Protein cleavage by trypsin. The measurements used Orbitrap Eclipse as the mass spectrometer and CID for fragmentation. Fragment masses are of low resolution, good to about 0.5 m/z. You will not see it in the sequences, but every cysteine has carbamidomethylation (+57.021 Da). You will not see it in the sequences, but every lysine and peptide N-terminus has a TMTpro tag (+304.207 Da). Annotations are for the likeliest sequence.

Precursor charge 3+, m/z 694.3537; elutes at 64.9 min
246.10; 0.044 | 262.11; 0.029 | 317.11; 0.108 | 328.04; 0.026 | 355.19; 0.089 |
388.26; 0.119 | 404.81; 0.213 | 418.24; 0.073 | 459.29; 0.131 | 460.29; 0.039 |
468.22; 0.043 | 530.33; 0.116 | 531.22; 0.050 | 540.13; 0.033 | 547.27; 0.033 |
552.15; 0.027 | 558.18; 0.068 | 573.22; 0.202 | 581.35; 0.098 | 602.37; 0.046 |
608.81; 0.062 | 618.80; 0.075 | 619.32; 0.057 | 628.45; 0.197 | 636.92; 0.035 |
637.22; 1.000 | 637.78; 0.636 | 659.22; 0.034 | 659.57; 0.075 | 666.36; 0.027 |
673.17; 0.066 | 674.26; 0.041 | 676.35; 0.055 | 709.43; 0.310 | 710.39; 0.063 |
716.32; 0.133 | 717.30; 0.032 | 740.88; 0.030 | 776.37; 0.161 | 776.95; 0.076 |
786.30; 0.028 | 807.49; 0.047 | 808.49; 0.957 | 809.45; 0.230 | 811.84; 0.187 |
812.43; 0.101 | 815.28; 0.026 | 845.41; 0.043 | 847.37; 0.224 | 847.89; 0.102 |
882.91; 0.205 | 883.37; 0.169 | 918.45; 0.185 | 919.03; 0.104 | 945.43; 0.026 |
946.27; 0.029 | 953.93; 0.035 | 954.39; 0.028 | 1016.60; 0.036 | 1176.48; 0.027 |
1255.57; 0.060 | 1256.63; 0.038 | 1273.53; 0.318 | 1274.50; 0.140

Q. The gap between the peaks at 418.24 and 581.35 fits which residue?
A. The spacing of 163.11 matches tyrosine (Y), whose residue mass is 163.06.

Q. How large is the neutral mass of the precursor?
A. 2080.039 Da, obtained as 3 × (m/z − 1.00728).

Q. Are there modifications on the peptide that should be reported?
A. No modifications to list.

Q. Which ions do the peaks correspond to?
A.
| m/z | ion |
|---|---|
| 246.10 | y2 +AR |
| 317.11 | y3 +A |
| 388.26 | y4 +A |
| 459.29 | y5 +A |
| 530.33 | y6 +A |
| 716.32 | y8 +DA |
| 845.41 | y9 +E |
| 1176.48 | y12 +DDT |
| 1273.53 | y13 +P |
| 637.22 | y13++ |
| 418.24 | b1 +L |
| 581.35 | b2 +Y |
| 709.43 | b3 +Q |
| 355.19 | b3++ |
| 808.49 | b4 +V |
| 404.81 | b4++ |
| 618.80 | b8++ |
| 740.88 | b10++ +ED |
| 776.37 | b11++ +A |
| 811.84 | b12++ +A |
| 847.37 | b13++ +A |
| 882.91 | b14++ +A |
| 918.45 | b15++ +A |
| 953.93 | b16++ +A |
| 1255.57 | y13-H2O |
| 628.45 | y13-H2O++ |
| 460.29 | y5 13C |
| 710.39 | b3 13C |
| 717.30 | y8 13C |
| 809.45 | b4 13C |
| 1256.63 | y13-H2O 13C |
| 1274.50 | y13 13C |

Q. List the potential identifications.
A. LYQVPDDTEDAAAAAAR
How sure: confident

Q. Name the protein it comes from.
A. Cytochrome P450 (KY5_3474, A0A291QA39), residues 181 to 197.

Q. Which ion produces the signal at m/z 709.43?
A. m/z 709.43 is due to b3, that is, the first 3 residues (LYQ), charge 1+.

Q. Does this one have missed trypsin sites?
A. None present.

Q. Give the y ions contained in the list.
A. y2, y3, y4, y5, y6, y8, y9, y12 and y13.